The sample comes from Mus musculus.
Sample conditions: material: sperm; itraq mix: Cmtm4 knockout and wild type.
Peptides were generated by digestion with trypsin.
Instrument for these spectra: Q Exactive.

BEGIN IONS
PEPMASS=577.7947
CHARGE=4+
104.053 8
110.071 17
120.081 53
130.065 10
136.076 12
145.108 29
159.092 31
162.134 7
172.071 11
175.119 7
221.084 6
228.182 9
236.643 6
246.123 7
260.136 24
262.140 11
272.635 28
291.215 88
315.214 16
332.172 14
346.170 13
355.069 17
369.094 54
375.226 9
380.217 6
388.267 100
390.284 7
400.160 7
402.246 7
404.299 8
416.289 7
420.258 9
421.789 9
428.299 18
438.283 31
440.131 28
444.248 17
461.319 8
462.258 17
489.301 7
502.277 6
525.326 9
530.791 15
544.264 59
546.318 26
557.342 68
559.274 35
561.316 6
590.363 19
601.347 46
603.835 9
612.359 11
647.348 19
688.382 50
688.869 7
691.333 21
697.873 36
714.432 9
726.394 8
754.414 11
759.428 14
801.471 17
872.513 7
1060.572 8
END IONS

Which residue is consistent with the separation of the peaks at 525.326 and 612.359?
The interval measures 87.033 and matches serine (S), residue mass 87.032.

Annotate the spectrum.
291.215 -> y1; 388.267 -> y2; 525.326 -> y3; 612.359 -> y4; 759.428 -> y5; 380.217 -> y5++; 872.513 -> y6; 502.277 -> y7++; 1060.572 -> y8; 530.791 -> y8++; 544.264 -> b3; 272.635 -> b3++; 691.333 -> b4; 346.170 -> b4++; 400.160 -> int HDF; 104.053 -> imm. M; 110.071 -> imm. H; 120.081 -> imm. F; 159.092 -> imm. W; 145.108 -> whole tag

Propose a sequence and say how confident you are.
[iTRAQ4plex]-FHDFLGNSWGMLFSHPK[iTRAQ4plex], 99%